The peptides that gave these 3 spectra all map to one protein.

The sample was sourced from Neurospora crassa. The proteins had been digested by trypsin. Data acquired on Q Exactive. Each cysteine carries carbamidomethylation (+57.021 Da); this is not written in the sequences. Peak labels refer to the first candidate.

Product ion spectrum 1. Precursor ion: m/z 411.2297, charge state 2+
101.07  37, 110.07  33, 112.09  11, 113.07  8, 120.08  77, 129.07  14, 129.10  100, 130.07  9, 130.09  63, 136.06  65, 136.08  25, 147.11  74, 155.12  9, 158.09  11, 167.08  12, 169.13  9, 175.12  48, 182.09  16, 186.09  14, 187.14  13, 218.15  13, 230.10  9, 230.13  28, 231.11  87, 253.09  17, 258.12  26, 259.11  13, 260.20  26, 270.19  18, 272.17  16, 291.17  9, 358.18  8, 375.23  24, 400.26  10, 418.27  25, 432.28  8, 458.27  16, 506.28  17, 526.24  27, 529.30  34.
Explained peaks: [(101.07, "a1"), (120.08, "Imm-F"), (129.10, "y1-H2O"), (130.09, "y1-NH3"), (147.11, "y1"), (258.12, "b2-H2O"), (259.11, "b2-NH3"), (260.20, "y2"), (418.27, "y4"), (529.30, "y5-NH3")]
Sequences that fit:
1. QFQGTLK, 0.98

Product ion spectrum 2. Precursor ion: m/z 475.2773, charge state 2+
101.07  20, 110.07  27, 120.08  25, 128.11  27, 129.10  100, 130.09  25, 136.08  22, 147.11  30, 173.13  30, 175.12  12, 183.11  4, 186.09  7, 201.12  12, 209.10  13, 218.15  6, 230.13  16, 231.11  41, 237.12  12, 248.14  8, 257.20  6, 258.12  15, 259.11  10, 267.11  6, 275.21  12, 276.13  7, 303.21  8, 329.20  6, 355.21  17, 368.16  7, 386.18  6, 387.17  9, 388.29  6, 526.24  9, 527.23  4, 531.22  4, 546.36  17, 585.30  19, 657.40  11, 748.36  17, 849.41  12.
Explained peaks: [(101.07, "a1"), (120.08, "Imm-F"), (129.10, "y1-H2O"), (130.09, "y1-NH3"), (147.11, "y1"), (248.14, "a2"), (257.20, "y2-H2O"), (258.12, "b2-H2O"), (259.11, "b2-NH3"), (275.21, "y2"), (276.13, "b2"), (329.20, "y6-NH3(2+)"), (386.18, "b3-H2O"), (387.17, "b3-NH3"), (388.29, "y3"), (546.36, "y5")]
Sequences that fit:
1. QFQGTLKK, 0.99

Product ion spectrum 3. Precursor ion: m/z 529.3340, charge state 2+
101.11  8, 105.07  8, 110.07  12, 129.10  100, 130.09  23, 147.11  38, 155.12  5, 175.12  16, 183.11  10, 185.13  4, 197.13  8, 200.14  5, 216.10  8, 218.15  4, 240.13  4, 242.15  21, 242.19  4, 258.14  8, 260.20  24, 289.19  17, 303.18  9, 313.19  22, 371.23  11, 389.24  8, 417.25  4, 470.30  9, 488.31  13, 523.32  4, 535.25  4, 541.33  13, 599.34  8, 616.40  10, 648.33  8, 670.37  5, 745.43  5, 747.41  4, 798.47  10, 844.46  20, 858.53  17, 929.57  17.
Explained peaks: [(101.11, "a1"), (129.10, "y1-H2O"), (130.09, "y1-NH3"), (147.11, "y1"), (183.11, "b2-NH3"), (200.14, "b2"), (242.19, "y2-H2O"), (260.20, "y2"), (371.23, "y3-H2O"), (389.24, "y3"), (470.30, "y4-H2O"), (488.31, "y4"), (616.40, "y5"), (745.43, "y6"), (798.47, "b7"), (858.53, "y7"), (929.57, "y8")]
Sequences that fit:
1. KALEKVELK, 0.99

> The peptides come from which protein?
Large ribosomal subunit protein uL3 (rpl-3, P59671).

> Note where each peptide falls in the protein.
KALEKVELK (350-358), QFQGTLK (379-385), QFQGTLKK (379-386).

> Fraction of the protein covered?
The peptides cover 17 of the 392 residues, i.e. 4%.